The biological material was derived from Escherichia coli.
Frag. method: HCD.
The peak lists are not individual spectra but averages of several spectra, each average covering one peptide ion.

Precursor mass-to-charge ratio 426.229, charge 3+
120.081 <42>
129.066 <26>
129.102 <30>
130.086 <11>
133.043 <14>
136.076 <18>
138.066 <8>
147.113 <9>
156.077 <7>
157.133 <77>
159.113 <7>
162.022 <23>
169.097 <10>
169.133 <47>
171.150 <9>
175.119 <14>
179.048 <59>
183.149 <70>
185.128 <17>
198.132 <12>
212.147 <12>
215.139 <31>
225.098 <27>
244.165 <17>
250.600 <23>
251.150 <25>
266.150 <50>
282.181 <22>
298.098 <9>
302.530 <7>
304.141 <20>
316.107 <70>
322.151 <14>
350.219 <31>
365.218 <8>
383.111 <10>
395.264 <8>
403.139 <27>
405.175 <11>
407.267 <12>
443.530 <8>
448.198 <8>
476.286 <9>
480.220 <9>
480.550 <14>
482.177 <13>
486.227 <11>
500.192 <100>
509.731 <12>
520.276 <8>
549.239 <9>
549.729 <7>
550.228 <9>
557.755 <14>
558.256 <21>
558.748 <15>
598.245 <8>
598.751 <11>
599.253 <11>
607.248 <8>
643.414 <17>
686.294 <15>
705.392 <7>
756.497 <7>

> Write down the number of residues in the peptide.
12 amino acid residues.

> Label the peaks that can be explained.
mz,ion
133.043,imm C(cam)
157.133,a2
179.048,y1
185.128,b2
250.600,y4(2+)
282.181,b3
298.098,y2-H2O
304.141,PSH-H2O internal
316.107,y2
322.151,PSH internal
395.264,b4
403.139,y3
407.267,PLPV internal
482.177,y4-H2O
500.192,y4
686.294,y6

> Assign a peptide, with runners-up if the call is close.
  ALPLPVSVPSHC[Carbamidomethyl] | high, 99%

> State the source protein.
Malonyl CoA-acyl carrier protein transacylase (fabD, P0AAI9), residues 191 to 202.

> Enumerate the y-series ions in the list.
y1, y2, y3, y4 and y6.

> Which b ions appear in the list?
b2, b3 and b4.